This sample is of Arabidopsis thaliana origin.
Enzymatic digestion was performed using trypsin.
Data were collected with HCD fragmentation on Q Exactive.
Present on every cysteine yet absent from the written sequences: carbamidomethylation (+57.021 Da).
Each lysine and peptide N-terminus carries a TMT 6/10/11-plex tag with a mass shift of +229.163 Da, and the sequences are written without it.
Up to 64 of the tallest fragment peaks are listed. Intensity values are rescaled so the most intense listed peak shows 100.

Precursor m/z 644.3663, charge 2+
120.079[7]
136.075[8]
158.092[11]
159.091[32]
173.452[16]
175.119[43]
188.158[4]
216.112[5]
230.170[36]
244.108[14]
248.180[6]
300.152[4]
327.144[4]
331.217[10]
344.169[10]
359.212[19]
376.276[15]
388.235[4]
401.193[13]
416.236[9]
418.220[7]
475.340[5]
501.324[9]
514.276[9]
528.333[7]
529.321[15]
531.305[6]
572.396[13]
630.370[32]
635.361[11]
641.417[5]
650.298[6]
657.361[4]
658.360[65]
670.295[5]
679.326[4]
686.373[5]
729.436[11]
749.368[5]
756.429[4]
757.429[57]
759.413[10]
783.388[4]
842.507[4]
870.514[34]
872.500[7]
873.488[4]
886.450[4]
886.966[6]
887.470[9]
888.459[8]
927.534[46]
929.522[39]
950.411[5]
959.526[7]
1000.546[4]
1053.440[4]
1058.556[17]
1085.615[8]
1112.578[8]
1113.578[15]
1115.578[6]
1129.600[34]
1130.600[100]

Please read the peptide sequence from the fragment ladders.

From precursor m/z 644.3663 and charge 2+, the neutral mass comes to 1286.718 Da.

Take water plus a proton (19.018) as the start and read the y series from the C-terminus:
y1 175.119: +156.101 = R
y3 418.220: +243.101 = possibly D + Q, or E + N, or G + W (order not shown)
y4 531.305: +113.085 = L/I
y5 630.370: +99.065 = V
y6 759.413: +129.043 = E
y7 872.500: +113.087 = L/I
y8 929.522: +57.022 = G
Difference between MH+ and the last y ion: 358.20 = E with the terminal +229.16

Reading from the N-terminal end, the b series starts at a proton (1.007):
b1 359.212: +358.205 = E with the terminal +229.16
b2 416.236: +57.024 = G
b3 529.321: +113.085 = L/I
b4 658.360: +129.039 = E
b5 757.429: +99.069 = V
b6 870.514: +113.085 = L/I
b7 927.534: +57.020 = G
Delta mass, final b ion to full peptide (MH+ minus water): 342.18 = possibly R + W (order not shown)

Across the two ladders, b 927.534 to the complement of y 175.119: 186.08 = W

The peptide matched here is EGLEVLGWR; its mass is calculated as 1286.719 Da. The ladders do not distinguish L from I.

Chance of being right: 0.99
Fragment matches: 158.092 (y1-NH3) | 159.091 (immonium W) | 175.119 (y1) | 216.112 (int GW-CO) | 230.170 (whole tag) | 244.108 (int GW) | 300.152 (int GLE) | 331.217 (a1) | 344.169 (y2-NH3) | 359.212 (b1) | 388.235 (a2) | 401.193 (y3-NH3) | 416.236 (b2) | 418.220 (y3) | 501.324 (a3) | 514.276 (y4-NH3) | 529.321 (b3) | 531.305 (y4) | 630.370 (y5) | 635.361 (prec-H2O(2+)) | 658.360 (b4) | 729.436 (a5) | 757.429 (b5) | 759.413 (y6) | 870.514 (b6) | 872.500 (y7) | 927.534 (b7) | 929.522 (y8)